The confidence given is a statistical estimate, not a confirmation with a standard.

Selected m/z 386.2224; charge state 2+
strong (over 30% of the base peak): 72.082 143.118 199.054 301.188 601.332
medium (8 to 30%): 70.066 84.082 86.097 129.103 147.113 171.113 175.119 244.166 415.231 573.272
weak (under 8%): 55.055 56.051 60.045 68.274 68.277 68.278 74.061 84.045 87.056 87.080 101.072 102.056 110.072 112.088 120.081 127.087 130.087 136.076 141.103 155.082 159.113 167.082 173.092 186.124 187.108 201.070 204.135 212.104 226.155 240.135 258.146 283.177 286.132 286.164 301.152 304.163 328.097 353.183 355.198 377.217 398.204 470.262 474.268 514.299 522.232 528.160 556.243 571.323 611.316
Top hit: AVSVNPGK, probability 0.99
PTMs: none
Chemical formula: C33H58N10O11
Calculated monoisotopic mass: 770.4287 Da
Precursor mass error: +2.1 ppm
Intensity explained: 71%
Backbone bonds with an ion: 6 of 7
Precursor neutral mass: 770.430 Da
Residues whose order the peaks leave open: A1-V2
Fragment annotation:
mz,ion
147.113,y1
204.135,y2
301.188,y3
415.231,y4
514.299,y5
601.332,y6
171.113,b2
258.146,b3
129.103,y1-H2O
130.087,y1-NH3
186.124,y2-H2O
187.108,y2-NH3
283.177,y3-H2O
398.204,y4-NH3
240.135,b3-H2O
143.118,a2
377.217,precursor-H2O 2+
127.087,int PG-CO
155.082,int PG
212.104,int NP
301.152,int SVN
60.045,imm S
70.066,imm P
72.082,imm V
84.082,imm K-NH3
87.056,imm N

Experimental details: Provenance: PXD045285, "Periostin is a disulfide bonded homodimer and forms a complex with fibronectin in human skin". The sample is from Homo sapiens. Proteolytic enzyme: trypsin. Fragmentation: HCD; instrument: Orbitrap Eclipse.